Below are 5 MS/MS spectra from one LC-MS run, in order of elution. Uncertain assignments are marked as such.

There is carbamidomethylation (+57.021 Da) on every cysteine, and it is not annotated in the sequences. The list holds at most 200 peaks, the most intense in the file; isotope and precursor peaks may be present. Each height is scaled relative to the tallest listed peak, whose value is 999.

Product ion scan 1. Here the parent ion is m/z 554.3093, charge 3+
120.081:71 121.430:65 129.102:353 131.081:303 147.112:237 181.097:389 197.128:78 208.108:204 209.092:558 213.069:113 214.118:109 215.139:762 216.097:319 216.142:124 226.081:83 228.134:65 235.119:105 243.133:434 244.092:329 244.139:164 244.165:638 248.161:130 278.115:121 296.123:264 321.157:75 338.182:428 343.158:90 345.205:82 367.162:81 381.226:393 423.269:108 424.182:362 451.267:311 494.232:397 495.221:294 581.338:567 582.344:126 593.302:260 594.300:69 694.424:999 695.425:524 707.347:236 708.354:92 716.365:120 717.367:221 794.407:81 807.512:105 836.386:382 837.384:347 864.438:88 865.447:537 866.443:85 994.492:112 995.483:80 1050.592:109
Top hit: QPSAGAVNEILTVHPK
ID confidence: 90%
Error: +7.0 ppm
Explained intensity: 80%
Protein match: Cell division protein SepF (sepF, A0ACD4BAF6)
Residues: 58-73
Order taken from the database: Q1-V7, N8-E9, T12-V13
Peak labels:
- 147.112: y1
- 244.165: y2
- 381.226: y3
- 581.338: y5
- 694.424: y6
- 807.512: y7
- 1050.592: y9
- 129.102: y1-H2O
- 208.108: b2-H2O
- 209.092: b2-NH3
- 296.123: b3-NH3
- 367.162: b4-NH3
- 424.182: b5-NH3
- 494.232: b6-H2O
- 495.221: b6-NH3
- 593.302: b7-H2O
- 707.347: b8-H2O
- 836.386: b9-H2O
- 197.128: int(LT-H2O)
- 214.118: int(VN)
- 215.139: int(LT)
- 216.097: int(SAG)
- 226.081: int(NE-H2O)
- 228.134: int(GAV)
- 235.119: int(HP)
- 243.133: int(EI)
- 244.092: int(NE)
- 338.182: int(TVH)
- 343.158: int(VNE)
- 451.267: int(LTVH)
- 216.142: int(LT)+i
- 244.139: int(EI)+i
- 582.344: y5+i
- 594.300: b7-H2O+i
- 695.425: y6+i
- 708.354: b8-H2O+i
- 837.384: b9-H2O+i

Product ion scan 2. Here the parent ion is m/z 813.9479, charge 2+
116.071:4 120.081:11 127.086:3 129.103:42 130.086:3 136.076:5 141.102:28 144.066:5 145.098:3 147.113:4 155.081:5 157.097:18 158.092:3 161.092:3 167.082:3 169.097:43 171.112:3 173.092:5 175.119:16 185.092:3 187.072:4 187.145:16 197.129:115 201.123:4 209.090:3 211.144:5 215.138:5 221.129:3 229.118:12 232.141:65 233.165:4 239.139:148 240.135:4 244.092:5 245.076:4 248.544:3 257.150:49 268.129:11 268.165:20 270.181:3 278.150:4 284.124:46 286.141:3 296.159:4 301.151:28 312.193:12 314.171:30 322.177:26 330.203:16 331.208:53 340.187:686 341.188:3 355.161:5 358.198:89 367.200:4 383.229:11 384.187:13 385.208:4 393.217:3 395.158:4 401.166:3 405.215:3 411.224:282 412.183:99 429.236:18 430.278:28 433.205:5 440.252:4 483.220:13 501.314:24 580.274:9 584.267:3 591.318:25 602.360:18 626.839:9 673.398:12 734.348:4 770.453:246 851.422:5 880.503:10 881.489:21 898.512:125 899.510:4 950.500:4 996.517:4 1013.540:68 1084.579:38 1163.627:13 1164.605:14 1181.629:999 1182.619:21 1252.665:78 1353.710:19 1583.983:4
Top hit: LGEVDAQIAQVGASLR
ID confidence: 30%
Other possibilities: NSVREGIRLLEQGR [5%]
Peak labels, assuming the first:
- 175.119: y1
- 602.360: y6
- 171.112: b2
- 1181.629: b12
- 1252.665: b13
- 158.092: y1-NH3
- 1163.627: b12-H2O
- 1164.605: b12-NH3
- 268.129: int(GEV-H2O)
- 286.141: int(GEV)
- 401.166: int(GEVD)

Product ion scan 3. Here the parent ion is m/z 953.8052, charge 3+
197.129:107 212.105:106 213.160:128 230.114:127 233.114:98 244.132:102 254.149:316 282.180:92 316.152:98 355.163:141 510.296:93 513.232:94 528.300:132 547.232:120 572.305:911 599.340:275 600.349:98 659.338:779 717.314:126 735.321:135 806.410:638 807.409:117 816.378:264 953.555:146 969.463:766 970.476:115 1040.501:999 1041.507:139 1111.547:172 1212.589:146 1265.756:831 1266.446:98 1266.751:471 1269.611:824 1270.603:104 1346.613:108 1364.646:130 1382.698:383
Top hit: AVSDSSSTVAETTQIIGTAAYFSPEQAK
ID confidence: 90%
Error: +4.1 ppm
Explained intensity: 67%
Order taken from the database: A1-S6, S7-T8, V9-I15, P24-K28
Peak labels:
- 572.305: y5
- 659.338: y6
- 806.410: y7
- 969.463: y8
- 1040.501: y9
- 1111.547: y10
- 1212.589: y11
- 1269.611: y12
- 1382.698: y13
- 547.232: b6
- 735.321: b8
- 355.163: b4-H2O
- 717.314: b8-H2O
- 816.378: b9-H2O
- 1346.613: b14-H2O
- 212.105: int(TQ-H2O)
- 230.114: int(TQ)
- 244.132: int(TAA)
- 807.409: y7+i
- 1041.507: y9+i

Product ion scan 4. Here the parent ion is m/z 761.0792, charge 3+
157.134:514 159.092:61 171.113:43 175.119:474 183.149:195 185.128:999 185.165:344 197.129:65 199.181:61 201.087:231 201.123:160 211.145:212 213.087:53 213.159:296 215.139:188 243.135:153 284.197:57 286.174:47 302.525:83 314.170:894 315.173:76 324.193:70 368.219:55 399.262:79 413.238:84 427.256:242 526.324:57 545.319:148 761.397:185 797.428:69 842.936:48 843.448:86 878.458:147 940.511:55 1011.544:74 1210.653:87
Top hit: LAELVAPLIDDETAREALWR
ID confidence: 90%
Error: +1.9 ppm
Explained intensity: 84%
Order taken from the database: L1-A2, P7-E16, A17-W19
Peak labels:
- 175.119: y1
- 545.319: y4
- 842.936: y14²⁺
- 878.458: y15²⁺
- 185.128: b2
- 314.170: b3
- 427.256: b4
- 526.324: b5
- 157.134: a2
- 286.174: a3
- 399.262: a4
- 171.113: int(VA)
- 183.149: int(PL-CO)
- 185.165: int(LV-CO)
- 201.087: int(AE)
- 211.145: int(PL)
- 213.159: int(LV)
- 215.139: int(EL-CO)
- 243.135: int(EL)
- 284.197: int(LVA)
- 413.238: int(AELV)
- 159.092: imm W
- 315.173: b3+i

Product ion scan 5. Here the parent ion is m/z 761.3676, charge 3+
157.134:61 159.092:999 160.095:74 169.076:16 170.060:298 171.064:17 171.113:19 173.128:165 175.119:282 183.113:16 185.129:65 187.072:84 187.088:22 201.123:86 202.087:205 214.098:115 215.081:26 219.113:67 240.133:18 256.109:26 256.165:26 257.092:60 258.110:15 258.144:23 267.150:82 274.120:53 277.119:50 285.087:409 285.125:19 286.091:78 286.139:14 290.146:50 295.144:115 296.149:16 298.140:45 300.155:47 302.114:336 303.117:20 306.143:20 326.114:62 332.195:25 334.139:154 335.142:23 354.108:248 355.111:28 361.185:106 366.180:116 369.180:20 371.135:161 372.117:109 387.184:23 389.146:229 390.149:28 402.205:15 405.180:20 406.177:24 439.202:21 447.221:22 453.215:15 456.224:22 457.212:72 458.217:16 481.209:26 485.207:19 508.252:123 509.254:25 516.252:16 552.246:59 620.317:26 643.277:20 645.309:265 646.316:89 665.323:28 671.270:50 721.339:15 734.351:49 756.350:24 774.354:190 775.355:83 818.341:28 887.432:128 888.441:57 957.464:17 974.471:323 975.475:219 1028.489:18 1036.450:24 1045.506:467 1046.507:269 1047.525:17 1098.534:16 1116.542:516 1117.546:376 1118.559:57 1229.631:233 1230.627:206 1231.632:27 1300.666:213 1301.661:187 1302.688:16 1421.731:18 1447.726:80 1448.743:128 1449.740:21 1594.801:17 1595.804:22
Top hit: WDSLGEFFALAASLEHFADR
ID confidence: 99%
Error: +0.3 ppm
Explained intensity: 74%
Order taken from the database: W1-D2, L4-E6
Peak labels:
- 175.119: y1
- 290.146: y2
- 361.185: y3
- 508.252: y4
- 645.309: y5
- 774.354: y6
- 887.432: y7
- 974.471: y8
- 1045.506: y9
- 1116.542: y10
- 1229.631: y11
- 1300.666: y12
- 1447.726: y13
- 1594.801: y14
- 302.114: b2
- 389.146: b3
- 756.350: y6-H2O
- 1028.489: y9-NH3
- 1098.534: y10-H2O
- 371.135: b3-H2O
- 274.120: a2
- 157.134: int(AL-CO)
- 171.113: int(LG)
- 173.128: int(SL-CO)
- 183.113: int(SL-H2O)
- 185.129: int(AL)
- 187.072: int(GE)
- 201.123: int(SL)
- 219.113: int(FA)
- 240.133: int(SLG-H2O)
- 256.165: int(ALA)
- 258.144: int(SLG)
- 267.150: int(FF-CO)
- 277.119: int(EF)
- 295.144: int(FF)
- 300.155: int(LGE)
- 332.195: int(FAL)
- 334.139: int(GEF)
- 366.180: int(FFA)
- 447.221: int(LGEF)
- 481.209: int(GEFF)
- 159.092: imm W
- 160.095: imm W+i
- 296.149: int(FF)+i
- 303.117: b2+i
- 335.142: int(GEF)+i
- 390.149: b3+i
- 509.254: y4+i
- 646.316: y5+i
- 775.355: y6+i
- 888.441: y7+i
- 975.475: y8+i
- 1046.507: y9+i
- 1117.546: y10+i
- 1230.627: y11+i
- 1231.632: y11+2i
- 1301.661: y12+i
- 1595.804: y14+i

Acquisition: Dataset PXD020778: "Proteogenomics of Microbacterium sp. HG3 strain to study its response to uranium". Material from Microbacterium sp. was analysed. The sample: strain: HG3. Digestion enzyme: trypsin. The instrument used was Q Exactive HF.